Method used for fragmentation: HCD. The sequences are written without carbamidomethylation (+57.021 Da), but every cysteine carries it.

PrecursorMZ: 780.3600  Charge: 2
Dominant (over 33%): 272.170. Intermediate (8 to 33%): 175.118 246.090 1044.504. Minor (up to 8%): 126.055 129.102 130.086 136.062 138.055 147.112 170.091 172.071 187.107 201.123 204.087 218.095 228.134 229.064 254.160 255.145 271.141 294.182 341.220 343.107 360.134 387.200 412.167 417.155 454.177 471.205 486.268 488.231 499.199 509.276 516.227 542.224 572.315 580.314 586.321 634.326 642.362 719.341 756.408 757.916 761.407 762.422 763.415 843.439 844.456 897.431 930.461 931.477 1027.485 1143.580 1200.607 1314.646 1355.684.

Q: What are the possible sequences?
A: {"NMNGVNSSNGVVDPR": 0.99}

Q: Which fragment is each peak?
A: y2 = 272.170; y1 = 175.118; y10 = 1044.504; b2 = 246.090; y9 = 930.461; a2 = 218.095; b2-NH3 = 229.064; b4 = 417.155; y8 = 843.439; y12 = 1200.607; int NGV = 271.141; y3 = 387.200; b5-NH3 = 499.199; int NG = 172.071; b3 = 360.134; y6 = 642.362; y10-NH3 = 1027.485; y13 = 1314.646; y2-H2O = 254.160; b3-NH3 = 343.107; y4 = 486.268; y11 = 1143.580; y7 = 756.408; y2-NH3 = 255.145; a5 = 488.231; b5 = 516.227

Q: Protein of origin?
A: Ubiquitin-conjugating enzyme E2 variant 1 (UBE2V1, Q13404), residues 89 to 103.